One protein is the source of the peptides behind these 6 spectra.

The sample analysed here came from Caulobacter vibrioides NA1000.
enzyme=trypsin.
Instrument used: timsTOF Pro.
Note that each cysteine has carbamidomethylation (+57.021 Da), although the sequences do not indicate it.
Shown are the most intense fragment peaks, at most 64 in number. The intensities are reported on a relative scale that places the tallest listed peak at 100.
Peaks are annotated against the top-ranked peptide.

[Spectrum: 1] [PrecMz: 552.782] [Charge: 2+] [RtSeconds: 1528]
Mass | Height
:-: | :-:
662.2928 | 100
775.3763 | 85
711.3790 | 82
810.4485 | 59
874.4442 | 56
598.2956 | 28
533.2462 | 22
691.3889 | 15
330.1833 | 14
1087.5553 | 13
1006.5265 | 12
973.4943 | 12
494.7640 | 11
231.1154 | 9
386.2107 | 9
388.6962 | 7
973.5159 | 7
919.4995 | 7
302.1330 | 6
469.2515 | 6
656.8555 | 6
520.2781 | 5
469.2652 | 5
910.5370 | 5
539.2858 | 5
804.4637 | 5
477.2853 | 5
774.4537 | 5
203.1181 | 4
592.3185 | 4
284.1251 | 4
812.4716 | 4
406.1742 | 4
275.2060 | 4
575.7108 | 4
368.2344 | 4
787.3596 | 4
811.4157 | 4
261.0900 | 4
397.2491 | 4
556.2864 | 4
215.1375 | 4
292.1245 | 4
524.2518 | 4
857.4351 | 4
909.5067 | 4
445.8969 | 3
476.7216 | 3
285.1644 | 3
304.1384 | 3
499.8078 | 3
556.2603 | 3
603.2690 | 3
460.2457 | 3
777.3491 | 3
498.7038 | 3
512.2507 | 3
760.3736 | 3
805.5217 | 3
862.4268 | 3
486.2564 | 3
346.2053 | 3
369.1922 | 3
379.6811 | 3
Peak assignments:
| m/z | ion |
|---|---|
| 386.2107 | y(3) +NPR |
| 533.2462 | y(4) +M[Oxidation] |
| 662.2928 | y(5) +E |
| 775.3763 | y(6) +I |
| 874.4442 | y(7) +V |
| 973.5159 | y(8) +V |
| 231.1154 | b(2) +MV |
| 330.1833 | b(3) +V |
| 369.1922 | y(3)-NH3 |
| 469.2515 | y(4)-CH4SO |
| 598.2956 | y(5)-CH4SO |
| 711.3790 | y(6)-CH4SO |
| 379.6811 | y(6)-NH3 2+ |
| 810.4485 | y(7)-CH4SO |
| 203.1181 | a(2) |
Ranking:
#1 MVVIEM[Oxidation]NPR (near certain)

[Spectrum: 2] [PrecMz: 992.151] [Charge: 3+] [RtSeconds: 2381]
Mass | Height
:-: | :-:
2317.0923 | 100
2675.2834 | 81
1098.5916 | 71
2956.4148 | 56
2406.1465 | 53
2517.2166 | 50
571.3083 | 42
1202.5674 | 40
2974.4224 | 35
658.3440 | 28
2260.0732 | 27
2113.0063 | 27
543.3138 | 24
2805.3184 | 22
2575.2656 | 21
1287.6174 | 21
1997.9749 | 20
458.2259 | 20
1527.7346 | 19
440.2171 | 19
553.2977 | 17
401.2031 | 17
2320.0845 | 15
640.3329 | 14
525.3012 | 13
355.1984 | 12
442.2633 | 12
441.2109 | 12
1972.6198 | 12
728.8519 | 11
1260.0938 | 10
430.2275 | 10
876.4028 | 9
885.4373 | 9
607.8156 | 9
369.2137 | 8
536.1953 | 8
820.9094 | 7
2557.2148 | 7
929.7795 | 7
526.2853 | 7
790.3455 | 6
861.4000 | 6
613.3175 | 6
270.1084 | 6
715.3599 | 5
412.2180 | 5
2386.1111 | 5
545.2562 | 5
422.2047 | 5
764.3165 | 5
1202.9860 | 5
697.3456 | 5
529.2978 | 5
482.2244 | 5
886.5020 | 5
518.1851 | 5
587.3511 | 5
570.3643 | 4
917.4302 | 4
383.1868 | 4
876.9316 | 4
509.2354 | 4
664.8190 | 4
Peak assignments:
| m/z | ion |
|---|---|
| 587.3511 | y(5) |
| 886.5020 | y(8) +NGK |
| 1098.5916 | y(10) +PD |
| 664.8190 | y(12) 2+ +DD |
| 728.8519 | y(14) 2+ +GA |
| 1527.7346 | y(15) +A |
| 820.9094 | y(16) 2+ +I |
| 885.4373 | y(17) 2+ +E |
| 1997.9749 | y(19) +EV |
| 2113.0063 | y(20) +D |
| 2260.0732 | y(21) +F |
| 2317.0923 | y(22) +G |
| 1202.5674 | y(23) 2+ +S |
| 2517.2166 | y(24) +L |
| 1287.6174 | y(25) 2+ +G |
| 2675.2834 | y(26) +T |
| 401.2031 | b(4) |
| 458.2259 | b(5) +G |
| 571.3083 | b(6) +L |
| 658.3440 | b(7) +S |
| 715.3599 | b(8) +G |
| 876.9316 | y(17)-NH3 2+ |
| 2386.1111 | y(23)-H2O |
| 2557.2148 | y(25)-NH3 |
| 440.2171 | b(5)-H2O |
| 553.2977 | b(6)-H2O |
| 640.3329 | b(7)-H2O |
| 697.3456 | b(8)-H2O |
| 430.2275 | a(5) |
| 543.3138 | a(6) |
| 2974.4224 | precursor |
Ranking:
#1 GLETGLSGFDEVEIAGADDPDNGKEAVIR (near certain)

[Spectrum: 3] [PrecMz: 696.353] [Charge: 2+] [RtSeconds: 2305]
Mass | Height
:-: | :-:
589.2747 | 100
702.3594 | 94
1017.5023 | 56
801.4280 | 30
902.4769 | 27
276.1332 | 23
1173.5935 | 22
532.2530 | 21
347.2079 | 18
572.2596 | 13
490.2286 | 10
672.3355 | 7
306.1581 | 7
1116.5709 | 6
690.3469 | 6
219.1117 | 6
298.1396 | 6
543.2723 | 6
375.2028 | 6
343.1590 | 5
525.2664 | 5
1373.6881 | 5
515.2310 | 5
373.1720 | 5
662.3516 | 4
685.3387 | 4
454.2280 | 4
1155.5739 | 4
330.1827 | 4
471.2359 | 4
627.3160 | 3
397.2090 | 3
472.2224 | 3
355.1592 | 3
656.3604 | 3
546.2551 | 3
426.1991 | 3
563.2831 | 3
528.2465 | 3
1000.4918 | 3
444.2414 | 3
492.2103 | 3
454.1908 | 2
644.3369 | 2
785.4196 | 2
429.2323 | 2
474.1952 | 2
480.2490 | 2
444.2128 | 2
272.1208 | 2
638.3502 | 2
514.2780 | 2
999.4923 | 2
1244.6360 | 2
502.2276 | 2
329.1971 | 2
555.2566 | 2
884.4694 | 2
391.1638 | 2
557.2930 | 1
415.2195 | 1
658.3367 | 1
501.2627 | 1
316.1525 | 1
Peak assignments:
| m/z | ion |
|---|---|
| 306.1581 | y(2) +MR |
| 532.2530 | y(4) +PE |
| 589.2747 | y(5) +G |
| 702.3594 | y(6) +L |
| 801.4280 | y(7) +V |
| 902.4769 | y(8) +T |
| 1017.5023 | y(9) +D |
| 1116.5709 | y(10) +V |
| 1173.5935 | y(11) +G |
| 1244.6360 | y(12) +A |
| 219.1117 | b(2) +FA |
| 276.1332 | b(3) +G |
| 375.2028 | b(4) +V |
| 490.2286 | b(5) +D |
| 690.3469 | b(7) +TV |
| 515.2310 | y(4)-NH3 |
| 685.3387 | y(6)-NH3 |
| 884.4694 | y(8)-H2O |
| 999.4923 | y(9)-H2O |
| 1155.5739 | y(11)-H2O |
| 472.2224 | b(5)-H2O |
| 672.3355 | b(7)-H2O |
| 785.4196 | b(8)-H2O |
| 347.2079 | a(4) |
| 662.3516 | a(7) |
| 298.1396 | internal VDT-H2O |
| 316.1525 | internal VDT |
| 343.1590 | internal AGVD |
| 373.1720 | internal GVDT |
| 397.2090 | internal LGPE |
| 415.2195 | internal VDTV |
| 429.2323 | internal DTVL |
Ranking:
#1 FAGVDTVLGPEMR (near certain)

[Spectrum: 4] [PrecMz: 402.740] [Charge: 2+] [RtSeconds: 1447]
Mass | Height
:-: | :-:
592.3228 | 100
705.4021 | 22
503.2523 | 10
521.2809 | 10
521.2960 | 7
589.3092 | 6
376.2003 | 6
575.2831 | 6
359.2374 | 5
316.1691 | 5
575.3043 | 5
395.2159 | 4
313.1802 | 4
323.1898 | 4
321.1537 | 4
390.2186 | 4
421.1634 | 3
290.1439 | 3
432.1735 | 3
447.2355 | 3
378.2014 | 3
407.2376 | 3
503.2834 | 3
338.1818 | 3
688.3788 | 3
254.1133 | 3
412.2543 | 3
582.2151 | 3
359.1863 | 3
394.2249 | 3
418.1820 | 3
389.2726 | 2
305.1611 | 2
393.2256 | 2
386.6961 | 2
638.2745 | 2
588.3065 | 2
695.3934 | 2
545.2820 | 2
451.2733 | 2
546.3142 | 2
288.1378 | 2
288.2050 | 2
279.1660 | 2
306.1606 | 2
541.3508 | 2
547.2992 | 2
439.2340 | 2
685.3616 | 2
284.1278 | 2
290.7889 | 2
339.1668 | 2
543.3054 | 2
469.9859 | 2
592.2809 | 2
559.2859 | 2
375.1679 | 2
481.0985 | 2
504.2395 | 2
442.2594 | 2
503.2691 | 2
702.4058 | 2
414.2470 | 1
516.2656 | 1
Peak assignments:
| m/z | ion |
|---|---|
| 393.2256 | y(3) +AFR |
| 521.2809 | y(4) +Q |
| 592.3228 | y(5) +A |
| 705.4021 | y(6) +I |
| 412.2543 | b(4) |
| 305.1611 | y(2)-NH3 |
| 376.2003 | y(3)-NH3 |
| 503.2691 | y(4)-H2O |
| 688.3788 | y(6)-NH3 |
| 394.2249 | precursor-NH3 2+ |
Ranking:
#1 VIAQAFR (very likely)

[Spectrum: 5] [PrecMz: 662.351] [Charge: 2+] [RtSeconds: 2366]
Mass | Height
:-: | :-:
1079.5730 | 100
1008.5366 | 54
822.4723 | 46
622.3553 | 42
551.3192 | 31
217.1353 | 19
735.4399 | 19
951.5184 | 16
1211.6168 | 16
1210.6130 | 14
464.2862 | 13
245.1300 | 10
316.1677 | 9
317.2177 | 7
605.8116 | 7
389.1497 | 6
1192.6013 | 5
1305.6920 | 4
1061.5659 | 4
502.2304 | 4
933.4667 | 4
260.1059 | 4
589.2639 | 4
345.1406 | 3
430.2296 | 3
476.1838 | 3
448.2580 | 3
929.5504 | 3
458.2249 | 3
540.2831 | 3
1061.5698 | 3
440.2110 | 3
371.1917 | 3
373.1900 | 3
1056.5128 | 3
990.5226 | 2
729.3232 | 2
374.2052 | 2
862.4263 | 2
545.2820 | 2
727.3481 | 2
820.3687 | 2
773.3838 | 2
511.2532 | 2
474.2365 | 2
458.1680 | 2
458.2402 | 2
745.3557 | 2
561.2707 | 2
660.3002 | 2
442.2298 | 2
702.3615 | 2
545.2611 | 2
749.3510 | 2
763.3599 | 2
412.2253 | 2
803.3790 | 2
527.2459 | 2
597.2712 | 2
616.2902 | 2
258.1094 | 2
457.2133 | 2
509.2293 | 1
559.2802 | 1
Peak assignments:
| m/z | ion |
|---|---|
| 317.2177 | y(3) +GLK |
| 464.2862 | y(4) +F |
| 551.3192 | y(5) +S |
| 622.3553 | y(6) +A |
| 735.4399 | y(7) +L |
| 822.4723 | y(8) +S |
| 951.5184 | y(9) +E |
| 1008.5366 | y(10) +G |
| 1079.5730 | y(11) +A |
| 1210.6130 | y(12) +M |
| 605.8116 | y(12) 2+ |
| 245.1300 | b(2) +IM |
| 316.1677 | b(3) +A |
| 373.1900 | b(4) +G |
| 502.2304 | b(5) +E |
| 589.2639 | b(6) +S |
| 773.3838 | b(8) +LA |
| 990.5226 | y(10)-H2O |
| 1061.5659 | y(11)-H2O |
| 1192.6013 | y(12)-H2O |
| 217.1353 | a(2) |
| 474.2365 | a(5) |
| 561.2707 | a(6) |
| 258.1094 | internal AGE |
| 260.1059 | internal MAG |
| 345.1406 | internal AGES |
| 389.1497 | internal MAGE |
| 1211.6168 | y(12) iso1 |
Ranking:
#1 IMAGESLASFGLK (near certain)

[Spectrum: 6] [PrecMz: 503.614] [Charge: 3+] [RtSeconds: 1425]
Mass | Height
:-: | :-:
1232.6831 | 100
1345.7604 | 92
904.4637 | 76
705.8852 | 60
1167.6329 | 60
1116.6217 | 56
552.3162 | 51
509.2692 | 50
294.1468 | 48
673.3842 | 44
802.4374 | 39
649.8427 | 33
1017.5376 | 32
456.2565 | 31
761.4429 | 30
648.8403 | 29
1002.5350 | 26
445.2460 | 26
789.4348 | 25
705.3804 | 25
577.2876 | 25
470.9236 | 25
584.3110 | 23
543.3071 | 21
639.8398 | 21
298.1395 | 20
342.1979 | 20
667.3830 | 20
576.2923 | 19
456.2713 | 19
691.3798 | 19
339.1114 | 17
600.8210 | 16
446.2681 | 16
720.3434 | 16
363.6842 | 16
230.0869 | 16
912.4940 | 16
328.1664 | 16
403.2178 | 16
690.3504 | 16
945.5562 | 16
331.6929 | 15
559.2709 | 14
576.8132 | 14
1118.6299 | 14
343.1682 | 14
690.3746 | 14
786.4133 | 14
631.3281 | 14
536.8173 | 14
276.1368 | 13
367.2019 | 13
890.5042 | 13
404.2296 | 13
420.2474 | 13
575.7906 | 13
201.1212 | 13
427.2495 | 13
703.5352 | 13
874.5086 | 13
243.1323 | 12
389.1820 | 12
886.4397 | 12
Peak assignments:
| m/z | ion |
|---|---|
| 294.1468 | y(2) +M[Oxidation]K |
| 1167.6329 | y(10) |
| 584.3110 | y(10) 2+ |
| 648.8403 | y(11) 2+ +E |
| 705.3804 | y(12) 2+ +L |
| 342.1979 | b(3) +VLE |
| 789.4348 | b(7) |
| 1116.6217 | b(10) +IVD |
| 276.1368 | y(2)-H2O |
| 890.5042 | y(8)-CH4SO |
| 552.3162 | y(10)-CH4SO 2+ |
| 639.8398 | y(11)-H2O 2+ |
| 1345.7604 | y(12)-CH4SO |
| 673.3842 | y(12)-CH4SO 2+ |
| 761.4429 | a(7) |
Ranking:
#1 VLEGRPHIVDVM[Oxidation]K (near certain)

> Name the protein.
Carbamoyl phosphate synthase large chain (carB, Q9A4D6).

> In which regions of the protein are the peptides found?
MVVIEMNPR (295-303), GLETGLSGFDEVEIAGADDPDNGKEAVIR (401-429), VIAQAFR (441-447), IMAGESLASFGLK (885-897), FAGVDTVLGPEMR (916-928), VLEGRPHIVDVMK (1020-1032).

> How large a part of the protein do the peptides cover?
They cover 8% of the protein, 84 of its 1099 residues.